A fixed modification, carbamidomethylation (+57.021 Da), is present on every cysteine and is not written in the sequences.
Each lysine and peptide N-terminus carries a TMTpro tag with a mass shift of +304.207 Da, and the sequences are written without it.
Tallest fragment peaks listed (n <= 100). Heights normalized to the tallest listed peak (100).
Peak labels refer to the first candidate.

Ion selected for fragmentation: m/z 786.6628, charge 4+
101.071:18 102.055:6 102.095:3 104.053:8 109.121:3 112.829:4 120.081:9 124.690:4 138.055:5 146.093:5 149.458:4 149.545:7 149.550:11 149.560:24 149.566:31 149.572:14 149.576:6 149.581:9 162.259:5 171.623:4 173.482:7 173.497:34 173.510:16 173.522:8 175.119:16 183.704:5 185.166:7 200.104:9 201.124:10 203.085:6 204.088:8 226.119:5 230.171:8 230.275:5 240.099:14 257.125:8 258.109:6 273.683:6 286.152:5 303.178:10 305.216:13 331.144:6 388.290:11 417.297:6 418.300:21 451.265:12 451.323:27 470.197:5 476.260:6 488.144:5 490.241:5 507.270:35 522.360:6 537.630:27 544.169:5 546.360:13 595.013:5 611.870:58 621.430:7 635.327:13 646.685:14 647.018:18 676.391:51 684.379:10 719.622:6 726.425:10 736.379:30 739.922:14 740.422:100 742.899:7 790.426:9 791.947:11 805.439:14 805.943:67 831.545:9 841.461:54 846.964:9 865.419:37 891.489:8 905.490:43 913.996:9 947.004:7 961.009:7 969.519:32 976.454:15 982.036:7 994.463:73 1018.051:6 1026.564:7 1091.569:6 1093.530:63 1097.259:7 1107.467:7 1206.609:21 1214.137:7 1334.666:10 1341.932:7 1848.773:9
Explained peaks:
175.12 y1 +R
303.18 y2 +Q
507.27 y4 +GF
635.33 y5 +Q
736.38 y6 +T
865.42 y7 +E
994.46 y8 +E
1093.53 y9 +V
1206.61 y10 +L
1334.67 y11 +Q
418.30 b1 +L
546.36 b2 +Q
790.43 b4 +ED
611.87 b5(2+) +K
676.39 b6(2+) +E
740.42 b7(2+) +Q
805.94 b8(2+) +M
841.46 b9(2+) +A
905.49 b10(2+) +Q
969.52 b11(2+) +Q
286.15 y2-NH3
490.24 y4-NH3
976.45 y8-H2O
961.01 b11-NH3(2+)
200.10 int(AQ)
203.09 int(MA)
240.10 int(QE-H2O)
257.13 int(QQ)
258.11 int(QE)
331.14 int(QMA)
805.44 int(QEDK)
101.07 imm. Q
102.06 imm. E
104.05 imm. M
120.08 imm. F
305.22 intact tag
Best candidate: LQEDKEQMAQQLVEETQGFQR
Chance of being right: 99%
PTMs: only the fixed ones | Elemental formula: C122[13C]14H221N33[15N]4O45S | Explained intensity: 61% | Backbone bonds with an ion: 18 of 20 | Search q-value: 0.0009 | From protein: Plectin (Plec, Q9QXS1) | Residues: 2491-2511 | Measured neutral mass: 3142.622 Da | Residues whose order the peaks leave open: E3-D4, G18-F19

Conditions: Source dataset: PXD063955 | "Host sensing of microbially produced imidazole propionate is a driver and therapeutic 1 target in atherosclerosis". The sample material stems from Mus musculus. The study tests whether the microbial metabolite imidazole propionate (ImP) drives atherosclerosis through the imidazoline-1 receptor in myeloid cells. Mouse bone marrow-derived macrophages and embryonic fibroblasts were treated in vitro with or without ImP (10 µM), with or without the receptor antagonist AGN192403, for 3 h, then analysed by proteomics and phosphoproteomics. Enzyme: trypsin. Instrument and fragmentation method: Orbitrap Fusion, HCD.